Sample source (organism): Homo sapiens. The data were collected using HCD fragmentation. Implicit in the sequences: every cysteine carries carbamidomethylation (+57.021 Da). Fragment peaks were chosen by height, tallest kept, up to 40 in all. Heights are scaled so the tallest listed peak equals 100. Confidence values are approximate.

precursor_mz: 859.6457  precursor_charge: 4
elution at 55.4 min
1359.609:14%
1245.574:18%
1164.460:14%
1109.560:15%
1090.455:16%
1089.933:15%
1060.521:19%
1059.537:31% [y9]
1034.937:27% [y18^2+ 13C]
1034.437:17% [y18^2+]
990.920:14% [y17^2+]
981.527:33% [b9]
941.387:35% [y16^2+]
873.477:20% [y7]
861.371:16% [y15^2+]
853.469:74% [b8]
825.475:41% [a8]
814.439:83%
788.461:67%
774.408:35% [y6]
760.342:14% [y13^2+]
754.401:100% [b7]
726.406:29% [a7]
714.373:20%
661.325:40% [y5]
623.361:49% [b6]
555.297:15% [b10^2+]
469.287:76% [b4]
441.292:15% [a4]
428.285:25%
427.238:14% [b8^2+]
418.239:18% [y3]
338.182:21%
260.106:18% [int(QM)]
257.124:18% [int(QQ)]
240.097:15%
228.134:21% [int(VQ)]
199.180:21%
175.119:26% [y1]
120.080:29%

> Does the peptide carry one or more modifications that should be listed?
No, there is none to report.

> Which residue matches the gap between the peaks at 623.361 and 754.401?
The separation is 131.040, consistent with methionine (M) at residue mass 131.040.

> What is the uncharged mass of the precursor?
Mass (neutral) 3434.554 Da, computed as (m/z − 1.00728) × 4.

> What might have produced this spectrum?
RQLAPGMVQQMQSVCSDCNGEGEVINEKDR
Chance of being right: 0.99

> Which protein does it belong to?
DnaJ homolog subfamily A member 2 (DNAJA2, O60884), residues 172 to 201.

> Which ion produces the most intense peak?
The peak at m/z 754.401 belongs to b7, i.e. the first 7 residues (RQLAPGM), charge 1+.

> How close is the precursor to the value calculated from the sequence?
The calculated m/z is 859.6432, so the error is +3.0 ppm.

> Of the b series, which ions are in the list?
b4, b6, b7, b8, b9 and b10.